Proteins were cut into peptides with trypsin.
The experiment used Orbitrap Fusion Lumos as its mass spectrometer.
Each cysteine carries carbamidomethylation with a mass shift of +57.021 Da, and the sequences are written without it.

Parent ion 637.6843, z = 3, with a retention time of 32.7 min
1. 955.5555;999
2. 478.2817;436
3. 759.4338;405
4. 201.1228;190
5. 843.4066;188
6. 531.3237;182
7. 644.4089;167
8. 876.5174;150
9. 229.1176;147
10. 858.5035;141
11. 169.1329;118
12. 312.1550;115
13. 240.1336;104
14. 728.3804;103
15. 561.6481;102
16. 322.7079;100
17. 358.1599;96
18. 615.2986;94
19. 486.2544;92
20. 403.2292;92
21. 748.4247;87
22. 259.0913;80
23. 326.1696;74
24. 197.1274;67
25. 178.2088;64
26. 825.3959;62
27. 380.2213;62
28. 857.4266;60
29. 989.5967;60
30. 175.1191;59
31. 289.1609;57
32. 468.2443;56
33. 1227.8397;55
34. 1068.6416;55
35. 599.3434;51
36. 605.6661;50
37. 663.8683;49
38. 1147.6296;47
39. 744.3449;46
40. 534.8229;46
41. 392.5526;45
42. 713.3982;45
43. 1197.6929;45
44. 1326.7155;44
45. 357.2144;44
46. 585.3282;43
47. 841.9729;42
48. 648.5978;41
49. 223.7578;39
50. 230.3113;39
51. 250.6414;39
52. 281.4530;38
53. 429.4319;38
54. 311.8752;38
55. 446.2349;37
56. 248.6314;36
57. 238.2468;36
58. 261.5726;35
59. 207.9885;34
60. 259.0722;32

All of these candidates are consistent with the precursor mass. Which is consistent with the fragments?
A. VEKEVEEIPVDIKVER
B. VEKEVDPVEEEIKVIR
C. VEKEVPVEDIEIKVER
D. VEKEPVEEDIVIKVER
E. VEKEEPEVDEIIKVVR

A; VEKEVEEIPVDIKVER. Matched b and y fragment ions: 23 for A, 9 for B, 13 for C, 10 for D and 7 for E.

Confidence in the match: secure
Ions assigned: 169.1329 int(PV-CO) | 175.1191 y1 | 197.1274 int(PV) | 201.1228 a2 | 229.1176 b2 | 259.0913 int(EE) | 312.1550 int(PVD) | 322.7079 y5²⁺ | 357.2144 b3 | 358.1599 int(EVE) | 380.2213 y6²⁺ | 403.2292 y3 | 468.2443 b4-H2O | 478.2817 y8²⁺ | 486.2544 b4 | 531.3237 y4 | 534.8229 y9²⁺ | 561.6481 y14³⁺ | 585.3282 b5 | 599.3434 y10²⁺ | 644.4089 y5 | 663.8683 y11²⁺ | 713.3982 y12²⁺ | 759.4338 y6 | 825.3959 b7-H2O | 841.9729 y14²⁺ | 843.4066 b7 | 858.5035 y7 | 955.5555 y8 | 1068.6416 y9 | 1197.6929 y10 | 1326.7155 y11